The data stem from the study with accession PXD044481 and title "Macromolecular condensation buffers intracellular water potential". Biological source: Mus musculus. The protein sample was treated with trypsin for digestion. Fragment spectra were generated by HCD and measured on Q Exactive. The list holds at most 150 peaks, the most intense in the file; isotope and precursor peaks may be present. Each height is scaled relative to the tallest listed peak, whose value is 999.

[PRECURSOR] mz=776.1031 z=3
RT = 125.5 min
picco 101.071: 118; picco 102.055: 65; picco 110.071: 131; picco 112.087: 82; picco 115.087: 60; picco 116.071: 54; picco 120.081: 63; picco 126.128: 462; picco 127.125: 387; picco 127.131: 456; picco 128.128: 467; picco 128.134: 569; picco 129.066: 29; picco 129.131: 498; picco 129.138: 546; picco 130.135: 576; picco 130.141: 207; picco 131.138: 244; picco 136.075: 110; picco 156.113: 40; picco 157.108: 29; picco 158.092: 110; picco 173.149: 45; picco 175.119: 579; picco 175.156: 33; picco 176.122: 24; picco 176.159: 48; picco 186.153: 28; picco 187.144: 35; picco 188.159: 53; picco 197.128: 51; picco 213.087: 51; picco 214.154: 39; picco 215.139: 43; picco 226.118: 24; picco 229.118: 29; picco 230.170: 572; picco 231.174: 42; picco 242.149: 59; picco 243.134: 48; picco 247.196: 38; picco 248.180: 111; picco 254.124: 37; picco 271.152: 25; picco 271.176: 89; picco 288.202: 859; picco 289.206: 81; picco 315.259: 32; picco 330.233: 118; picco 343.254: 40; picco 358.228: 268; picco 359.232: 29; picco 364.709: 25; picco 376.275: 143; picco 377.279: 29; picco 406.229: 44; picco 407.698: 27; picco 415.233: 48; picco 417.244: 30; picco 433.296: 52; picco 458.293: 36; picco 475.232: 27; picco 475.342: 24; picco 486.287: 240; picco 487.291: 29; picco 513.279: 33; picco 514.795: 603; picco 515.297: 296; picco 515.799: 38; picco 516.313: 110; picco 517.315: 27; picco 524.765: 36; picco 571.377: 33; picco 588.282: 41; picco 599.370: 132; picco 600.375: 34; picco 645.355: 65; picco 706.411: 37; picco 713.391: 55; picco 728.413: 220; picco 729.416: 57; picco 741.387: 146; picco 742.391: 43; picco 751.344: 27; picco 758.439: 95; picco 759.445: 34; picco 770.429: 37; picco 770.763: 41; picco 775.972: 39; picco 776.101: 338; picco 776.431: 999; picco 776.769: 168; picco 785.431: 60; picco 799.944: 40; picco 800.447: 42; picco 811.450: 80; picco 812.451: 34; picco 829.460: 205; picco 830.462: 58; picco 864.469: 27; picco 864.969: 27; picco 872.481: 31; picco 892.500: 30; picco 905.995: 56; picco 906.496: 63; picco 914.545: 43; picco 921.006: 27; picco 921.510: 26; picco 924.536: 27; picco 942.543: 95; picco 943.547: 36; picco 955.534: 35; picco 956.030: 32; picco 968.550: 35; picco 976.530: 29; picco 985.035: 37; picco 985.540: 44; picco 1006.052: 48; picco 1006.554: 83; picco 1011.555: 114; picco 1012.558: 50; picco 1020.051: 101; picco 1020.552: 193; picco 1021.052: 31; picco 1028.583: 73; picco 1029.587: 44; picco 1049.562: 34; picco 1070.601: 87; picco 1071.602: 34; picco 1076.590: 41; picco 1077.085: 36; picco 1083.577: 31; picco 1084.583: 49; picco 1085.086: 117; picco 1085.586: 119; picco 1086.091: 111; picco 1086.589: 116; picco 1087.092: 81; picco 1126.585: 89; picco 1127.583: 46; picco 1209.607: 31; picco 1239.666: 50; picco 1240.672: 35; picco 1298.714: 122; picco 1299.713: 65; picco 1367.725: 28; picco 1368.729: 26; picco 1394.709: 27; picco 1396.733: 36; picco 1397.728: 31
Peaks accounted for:
ion	m/z
Imm-Q	101.07
Imm-E	102.06
Imm-R-17	112.09
reporter	126.13
reporter	127.13
reporter	127.13
reporter	128.13
reporter	128.13
reporter	129.13
reporter	129.14
reporter	130.14
reporter	130.14
reporter	131.14
y1-18	157.11
y1-17	158.09
y1	175.12
y1 13C	176.12
TL-28 internal	187.14
TL-18 internal	197.13
QL-28 internal	214.15
TL internal	215.14
LD internal	229.12
intact tag	230.17
intact tag 13C	231.17
QL internal	242.15
LE internal	243.13
GGR internal	271.15
y2-17	271.18
y2	288.20
y2 13C	289.21
a1	330.23
b1	358.23
b1 13C	359.23
y3	417.24
a2	458.29
b2	486.29
b2 13C	487.29
y9(2+)	514.80
y9(2+) 13C	515.30
y9(2+) 13C2	515.80
y4	516.31
y4 13C	517.32
a3	571.38
b3	599.37
b3 13C	600.38
y5	645.36
b4	728.41
b4 13C	729.42
y6	758.44
y6 13C	759.45
precursor-17(3+)	770.43
precursor-17(3+) 13C	770.76
precursor(3+)	776.10
y14(2+)	799.94
y14(2+) 13C	800.45
b5-18	811.45
b5-18 13C	812.45
b5	829.46
b5 13C	830.46
y15(2+)	864.47
y15(2+) 13C	864.97
b14(2+)	906.00
b14(2+) 13C	906.50
y7	914.55
y16(2+)	921.01
y16(2+) 13C	921.51
b6-18	924.54
b6	942.54
b6 13C	943.55
b15(2+)	955.53
b15(2+) 13C	956.03
y17-17(2+)	976.53
y17(2+)	985.04
y17(2+) 13C	985.54
y9-17	1011.56
y9-17 13C	1012.56
b16(2+)	1020.05
b16(2+) 13C	1020.55
b16(2+) 13C2	1021.05
y9	1028.58
y9 13C	1029.59
b7	1070.60
b7 13C	1071.60
b17(2+)	1076.59
b17(2+) 13C	1077.09
y10-17	1126.59
y10-17 13C	1127.58
y11-17	1239.67
y11-17 13C	1240.67
b9	1298.71
b9 13C	1299.71
y12-17	1367.73
y12-17 13C	1368.73
Top hit: [TMT6plex]-QQLETLQLDGGRLEVELR
ID confidence: very high, 99%
Modified residues: a TMT 6/10/11-plex tag on the N-terminus | Elemental formula: C97[13C]4H173N28[15N]O33 | Precursor mass error: +0.8 ppm | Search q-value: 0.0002 | Observed mass: 2325.287 Da | Order not fixed by the main ion series: L8-D9